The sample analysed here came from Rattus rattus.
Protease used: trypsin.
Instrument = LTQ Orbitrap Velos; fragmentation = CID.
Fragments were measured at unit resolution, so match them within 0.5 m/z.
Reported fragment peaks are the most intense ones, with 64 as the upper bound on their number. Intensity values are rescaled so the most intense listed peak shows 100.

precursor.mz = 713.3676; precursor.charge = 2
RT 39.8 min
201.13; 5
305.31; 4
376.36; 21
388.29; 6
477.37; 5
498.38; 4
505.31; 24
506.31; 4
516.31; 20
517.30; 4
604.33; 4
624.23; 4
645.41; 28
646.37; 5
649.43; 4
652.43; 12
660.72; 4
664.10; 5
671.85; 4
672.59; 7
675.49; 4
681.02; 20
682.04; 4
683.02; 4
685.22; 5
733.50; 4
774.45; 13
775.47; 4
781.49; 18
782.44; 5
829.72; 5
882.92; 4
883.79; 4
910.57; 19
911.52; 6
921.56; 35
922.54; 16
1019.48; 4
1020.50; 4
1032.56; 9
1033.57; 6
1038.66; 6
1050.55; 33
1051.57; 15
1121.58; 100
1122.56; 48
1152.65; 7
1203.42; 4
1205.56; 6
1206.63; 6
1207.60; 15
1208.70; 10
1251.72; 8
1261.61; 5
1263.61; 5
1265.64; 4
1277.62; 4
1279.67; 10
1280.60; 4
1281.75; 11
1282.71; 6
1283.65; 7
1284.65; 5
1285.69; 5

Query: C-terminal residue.
R = arginine.

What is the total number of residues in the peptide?
Length: 9 residues.

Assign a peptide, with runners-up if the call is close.
(itraq8)-AEFEEQNVR [99%]

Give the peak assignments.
[(376.36, "b1"), (388.29, "y3"), (477.37, "a2"), (498.38, "y4-H2O"), (505.31, "b2"), (506.31, "b2 13C"), (516.31, "y4"), (517.30, "y4 13C"), (645.41, "y5"), (646.37, "y5 13C"), (652.43, "b3"), (774.45, "y6"), (775.47, "y6 13C"), (781.49, "b4"), (782.44, "b4 13C"), (910.57, "b5"), (911.52, "b5 13C"), (921.56, "y7"), (922.54, "y7 13C"), (1032.56, "y8-H2O"), (1038.66, "b6"), (1050.55, "y8"), (1051.57, "y8 13C"), (1152.65, "b7"), (1251.72, "b8")]

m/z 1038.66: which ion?
The signal at m/z 1038.66 is annotated b6: the first 6 residues (AEFEEQ), charge 1+.